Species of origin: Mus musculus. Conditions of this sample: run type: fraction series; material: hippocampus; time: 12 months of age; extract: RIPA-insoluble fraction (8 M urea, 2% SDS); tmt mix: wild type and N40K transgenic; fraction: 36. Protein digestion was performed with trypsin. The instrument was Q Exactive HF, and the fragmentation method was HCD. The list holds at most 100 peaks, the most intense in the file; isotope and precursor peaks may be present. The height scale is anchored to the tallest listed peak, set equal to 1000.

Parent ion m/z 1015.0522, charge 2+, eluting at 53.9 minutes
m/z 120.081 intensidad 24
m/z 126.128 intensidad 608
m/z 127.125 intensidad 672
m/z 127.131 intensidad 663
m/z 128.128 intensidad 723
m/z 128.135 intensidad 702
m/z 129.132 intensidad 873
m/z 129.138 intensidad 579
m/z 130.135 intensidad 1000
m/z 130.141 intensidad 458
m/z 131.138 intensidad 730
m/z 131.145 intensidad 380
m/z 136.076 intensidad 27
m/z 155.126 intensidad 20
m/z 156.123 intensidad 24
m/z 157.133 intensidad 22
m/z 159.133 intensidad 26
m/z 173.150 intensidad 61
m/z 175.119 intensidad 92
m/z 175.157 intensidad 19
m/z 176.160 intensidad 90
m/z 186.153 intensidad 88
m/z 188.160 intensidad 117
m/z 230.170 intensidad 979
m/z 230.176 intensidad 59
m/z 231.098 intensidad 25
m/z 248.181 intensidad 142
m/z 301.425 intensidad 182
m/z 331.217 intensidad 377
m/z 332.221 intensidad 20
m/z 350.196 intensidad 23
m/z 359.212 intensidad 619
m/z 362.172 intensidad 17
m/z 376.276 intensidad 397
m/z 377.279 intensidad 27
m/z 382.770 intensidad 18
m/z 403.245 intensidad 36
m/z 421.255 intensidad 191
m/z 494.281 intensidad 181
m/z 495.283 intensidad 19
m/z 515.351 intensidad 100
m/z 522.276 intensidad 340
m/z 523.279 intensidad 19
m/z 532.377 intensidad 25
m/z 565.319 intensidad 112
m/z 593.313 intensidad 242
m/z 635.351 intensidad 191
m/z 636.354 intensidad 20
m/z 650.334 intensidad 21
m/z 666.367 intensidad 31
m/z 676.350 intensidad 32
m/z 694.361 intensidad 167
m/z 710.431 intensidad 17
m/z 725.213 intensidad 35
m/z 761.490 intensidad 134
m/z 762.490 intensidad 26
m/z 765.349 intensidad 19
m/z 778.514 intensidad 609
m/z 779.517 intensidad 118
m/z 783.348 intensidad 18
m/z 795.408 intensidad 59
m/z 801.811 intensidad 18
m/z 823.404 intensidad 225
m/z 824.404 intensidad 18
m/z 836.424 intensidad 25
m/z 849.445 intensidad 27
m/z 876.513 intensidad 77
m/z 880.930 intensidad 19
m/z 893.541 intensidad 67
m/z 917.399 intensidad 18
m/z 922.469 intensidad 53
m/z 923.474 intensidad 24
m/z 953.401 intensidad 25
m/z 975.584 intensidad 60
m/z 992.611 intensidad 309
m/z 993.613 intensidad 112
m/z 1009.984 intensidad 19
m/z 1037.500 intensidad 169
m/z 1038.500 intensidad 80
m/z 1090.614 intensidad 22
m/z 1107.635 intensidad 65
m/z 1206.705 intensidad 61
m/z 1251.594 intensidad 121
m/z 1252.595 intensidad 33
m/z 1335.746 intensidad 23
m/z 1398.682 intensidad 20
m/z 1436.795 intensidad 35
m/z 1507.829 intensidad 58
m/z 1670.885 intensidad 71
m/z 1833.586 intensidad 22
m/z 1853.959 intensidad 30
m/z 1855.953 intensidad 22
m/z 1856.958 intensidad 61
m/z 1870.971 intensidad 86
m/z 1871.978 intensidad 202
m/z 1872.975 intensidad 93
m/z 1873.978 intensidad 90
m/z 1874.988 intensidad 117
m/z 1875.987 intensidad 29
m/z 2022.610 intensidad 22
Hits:
1) [TMT6plex]-EYATEVDVDFVRK[TMT6plex]	very high
Elemental formula: C86[13C]8H147N19[15N]2O28; Monoisotopic mass: 2028.0934 Da; Mass error: -1.7 ppm; Intensity explained: 85%; Bonds covered: 11 of 12; Neutral mass: 2028.090 Da; Residues whose order the peaks leave open: F10-V11
Annotation:
  120.081 immonium F
  126.128 tag reporter
  127.125 tag reporter
  127.131 tag reporter
  128.128 tag reporter
  128.135 tag reporter
  129.132 tag reporter
  129.138 tag reporter
  130.135 tag reporter
  130.141 tag reporter
  131.138 tag reporter
  131.145 tag reporter
  136.076 immonium Y
  230.170 intact tag
  231.098 int. TE
  331.217 a1+
  332.221 a1+ isotope
  359.212 b1+
  362.172 int. VDF
  376.276 y1+
  377.279 y1+ isotope
  403.245 int. FVR
  494.281 a2+
  495.283 a2+ isotope
  515.351 y2-NH3+
  522.276 b2+
  523.279 b2+ isotope
  532.377 y2+
  565.319 a3+
  593.313 b3+
  666.367 a4+
  676.350 b4-H2O+
  694.361 b4+
  761.490 y4-NH3+
  762.490 y4-NH3+ isotope
  778.514 y4+
  779.517 y4+ isotope
  795.408 a5+
  823.404 b5+
  824.404 b5+ isotope
  876.513 y5-NH3+
  893.541 y5+
  922.469 b6+
  923.474 b6+ isotope
  975.584 y6-NH3+
  992.611 y6+
  993.613 y6+ isotope
  1037.500 b7+
  1038.500 b7+ isotope
  1090.614 y7-NH3+
  1107.635 y7+
  1206.705 y8+
  1251.594 b9+
  1252.595 b9+ isotope
  1335.746 y9+
  1436.795 y10+
  1507.829 y11+
  1670.885 y12+